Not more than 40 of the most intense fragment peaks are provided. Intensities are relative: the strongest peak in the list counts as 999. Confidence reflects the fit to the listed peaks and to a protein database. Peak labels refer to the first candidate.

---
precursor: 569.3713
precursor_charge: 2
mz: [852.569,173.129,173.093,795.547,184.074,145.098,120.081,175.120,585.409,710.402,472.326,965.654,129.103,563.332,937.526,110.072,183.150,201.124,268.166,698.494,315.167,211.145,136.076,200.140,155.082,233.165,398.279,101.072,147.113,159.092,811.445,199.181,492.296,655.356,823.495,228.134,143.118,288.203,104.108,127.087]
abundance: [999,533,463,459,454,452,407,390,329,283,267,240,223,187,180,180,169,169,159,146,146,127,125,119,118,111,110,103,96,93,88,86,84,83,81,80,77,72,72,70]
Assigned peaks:
175.120	y1
288.203	y2
472.326	y4
585.409	y5
698.494	y6
795.547	y7
398.279	y7 2+
852.569	y8
965.654	y9
173.093	b2
155.082	b2-H2O
268.166	b3-H2O
145.098	a2
183.150	int. PL-CO
211.145	int. PL
ID: TAIGPLIALLR
Confidence: very strong, 99%
Not ruled out: -
Mass error: -0.1 ppm; Matched intensity: 52%; Bonds covered: 8 of 10; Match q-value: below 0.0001; Protein: AP-3 adaptor complex subunit beta (NCU06569, Q7S9G9); Taxon: Neurospora crassa; Observed mass: 1136.728 Da; Residues whose order the peaks leave open: T1-A2, A8-L9

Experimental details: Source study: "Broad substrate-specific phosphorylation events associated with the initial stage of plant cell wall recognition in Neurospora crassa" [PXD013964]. Organism: Neurospora crassa. Experimental condition: strain: FGSC 2489; genotype: wild type; medium: Vogel's salts, pre-grown on 2% sucrose; treatment: D-xylose; dose: 2 mM; time: 2 minute. Proteins were digested with trypsin. Mass spectrometer used: Q Exactive.